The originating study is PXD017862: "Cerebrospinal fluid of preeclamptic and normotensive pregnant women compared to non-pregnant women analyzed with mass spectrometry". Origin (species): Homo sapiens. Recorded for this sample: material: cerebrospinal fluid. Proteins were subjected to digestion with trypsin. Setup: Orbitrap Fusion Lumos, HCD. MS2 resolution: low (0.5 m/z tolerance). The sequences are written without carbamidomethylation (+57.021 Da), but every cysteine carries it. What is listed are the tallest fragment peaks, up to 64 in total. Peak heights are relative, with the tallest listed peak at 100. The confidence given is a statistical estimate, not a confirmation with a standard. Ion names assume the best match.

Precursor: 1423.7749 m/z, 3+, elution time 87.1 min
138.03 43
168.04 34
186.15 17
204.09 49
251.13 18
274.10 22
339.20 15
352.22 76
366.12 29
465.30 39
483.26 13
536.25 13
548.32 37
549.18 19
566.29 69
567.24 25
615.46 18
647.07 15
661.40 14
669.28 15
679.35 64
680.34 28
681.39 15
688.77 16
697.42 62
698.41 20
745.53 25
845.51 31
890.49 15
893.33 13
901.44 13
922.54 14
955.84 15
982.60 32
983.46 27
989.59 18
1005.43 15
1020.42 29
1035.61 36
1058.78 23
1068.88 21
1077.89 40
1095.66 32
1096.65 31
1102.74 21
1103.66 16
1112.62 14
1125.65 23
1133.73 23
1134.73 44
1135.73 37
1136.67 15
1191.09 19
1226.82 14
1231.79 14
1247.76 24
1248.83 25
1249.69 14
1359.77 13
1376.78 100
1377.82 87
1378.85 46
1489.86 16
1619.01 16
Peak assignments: 138.03 y(2)++, 615.46 y(5), 845.51 y(7), 982.60 y(8), 1095.66 y(9), 1376.78 y(12), 1489.86 y(13), 745.53 y(13)++, 1619.01 y(14), 352.22 b(3), 465.30 b(4), 566.29 b(5), 697.42 b(6), 922.54 b(8), 1035.61 b(9), 1247.76 b(11), 1077.89 b(19)++, 1359.77 y(12)-NH3, 679.35 b(6)-H2O, 548.32 b(5)-H2O or y(9)++, 688.77 b(12)++ or y(12)++, 567.24 b(5) 13C, 680.34 b(6)-H2O 13C, 698.41 b(6) 13C, 1377.82 y(12) 13C
Rank 1: TIHLTMPQLVLQGSYDLQDLLAQAELPAILHTELNLQK via the M+1 peak [0.85]
Monoisotopic mass: 4267.2926 Da
Backbone bonds with an ion: 16 of 37
Protein match: Angiotensinogen (AGT, P01019)
Protein positions: 367-404
Precursor neutral mass: 4268.303 Da (M+1 peak)
Order taken from the database: T1-H3, P7-Q8, V10-L11, Q12-D19, L20-A24, P27-I29, T32-E33, L34-L36, Q37-K38